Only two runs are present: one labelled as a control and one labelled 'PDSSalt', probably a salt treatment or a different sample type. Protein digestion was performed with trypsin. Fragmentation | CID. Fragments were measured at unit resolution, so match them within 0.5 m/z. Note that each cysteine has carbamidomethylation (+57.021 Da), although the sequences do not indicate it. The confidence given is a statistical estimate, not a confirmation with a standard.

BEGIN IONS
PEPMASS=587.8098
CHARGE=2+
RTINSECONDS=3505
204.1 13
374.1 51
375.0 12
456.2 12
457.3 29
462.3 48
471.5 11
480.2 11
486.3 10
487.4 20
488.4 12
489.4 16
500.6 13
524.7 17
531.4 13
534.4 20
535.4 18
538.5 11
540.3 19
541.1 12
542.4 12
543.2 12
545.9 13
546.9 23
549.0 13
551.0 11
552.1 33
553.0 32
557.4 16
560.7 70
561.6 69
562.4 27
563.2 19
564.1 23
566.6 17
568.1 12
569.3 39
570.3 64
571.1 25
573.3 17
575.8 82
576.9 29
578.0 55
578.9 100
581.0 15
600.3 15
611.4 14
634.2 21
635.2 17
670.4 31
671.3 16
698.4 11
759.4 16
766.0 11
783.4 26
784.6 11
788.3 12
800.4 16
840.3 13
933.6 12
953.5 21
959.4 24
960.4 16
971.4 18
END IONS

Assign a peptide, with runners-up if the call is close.
ENMEALIGIGK
Confidence: almost certain

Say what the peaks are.
204.1 = y2, 374.1 = y4, 486.3 = b4-H2O, 487.4 = y5, 578.9 = precursor-H2O^2, 600.3 = y6, 670.4 = b6-H2O, 783.4 = b7-H2O or y8-NH3, 800.4 = y8, 840.3 = b8-H2O, 953.5 = b9-H2O, 971.4 = b9